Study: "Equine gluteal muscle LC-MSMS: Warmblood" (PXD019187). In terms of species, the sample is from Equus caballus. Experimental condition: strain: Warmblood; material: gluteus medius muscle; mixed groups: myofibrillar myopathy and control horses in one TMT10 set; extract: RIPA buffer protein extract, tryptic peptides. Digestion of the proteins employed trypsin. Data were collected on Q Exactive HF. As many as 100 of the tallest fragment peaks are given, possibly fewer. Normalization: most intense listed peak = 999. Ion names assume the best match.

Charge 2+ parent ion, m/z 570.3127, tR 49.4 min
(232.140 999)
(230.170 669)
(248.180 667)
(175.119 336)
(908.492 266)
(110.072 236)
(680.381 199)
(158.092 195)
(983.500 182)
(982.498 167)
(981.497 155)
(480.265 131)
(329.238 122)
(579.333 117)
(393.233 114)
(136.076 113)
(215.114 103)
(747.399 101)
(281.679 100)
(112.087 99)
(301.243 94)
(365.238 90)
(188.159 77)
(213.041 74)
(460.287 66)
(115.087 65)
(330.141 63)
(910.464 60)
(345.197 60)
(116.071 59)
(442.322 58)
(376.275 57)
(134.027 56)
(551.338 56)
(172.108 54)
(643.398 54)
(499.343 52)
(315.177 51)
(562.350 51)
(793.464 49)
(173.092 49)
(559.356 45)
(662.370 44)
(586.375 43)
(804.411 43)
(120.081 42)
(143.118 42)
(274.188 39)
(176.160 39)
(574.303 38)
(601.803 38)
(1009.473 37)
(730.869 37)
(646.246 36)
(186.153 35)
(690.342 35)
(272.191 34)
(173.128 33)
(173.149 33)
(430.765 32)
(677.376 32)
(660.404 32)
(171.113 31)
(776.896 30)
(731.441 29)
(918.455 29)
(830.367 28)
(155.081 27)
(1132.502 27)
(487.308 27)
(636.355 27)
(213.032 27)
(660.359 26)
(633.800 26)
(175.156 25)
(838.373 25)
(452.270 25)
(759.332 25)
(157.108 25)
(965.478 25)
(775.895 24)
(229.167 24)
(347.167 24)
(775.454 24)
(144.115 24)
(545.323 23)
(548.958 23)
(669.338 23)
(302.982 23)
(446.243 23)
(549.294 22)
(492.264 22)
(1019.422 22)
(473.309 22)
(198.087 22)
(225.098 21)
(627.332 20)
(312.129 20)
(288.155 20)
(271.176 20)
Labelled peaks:
175.119,y1 +R
232.140,y2 +G
347.167,y3 +D
747.399,y7
393.233,b1 +[+229.1629]-Y
480.265,b2 +S
579.333,b3 +V
680.381,b4 +T
793.464,b5 +L
908.492,b6 +D
157.108,y1-H2O
158.092,y1-NH3
215.114,y2-NH3
330.141,y3-NH3
662.370,b4-H2O
775.454,b5-H2O
365.238,a1
452.270,a2
551.338,a3
288.155,internal SVT
112.087,immonium R-NH3
136.076,immonium Y
230.170,intact tag
Suggested sequence: [+229.1629]-YSVTLDGR 0.99
Elemental formula: C47[13C]4H83N12[15N]O16; Monoisotopic mass: 1138.6185 Da; Share of listed intensity explained: 48%; Bonds covered: 7 of 7; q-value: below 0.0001; From protein: Biliverdin reductase B (BLVRB, F7D2D9); Position in protein: 180-187; Neutral mass: 1138.611 Da; Residues whose order the peaks leave open: none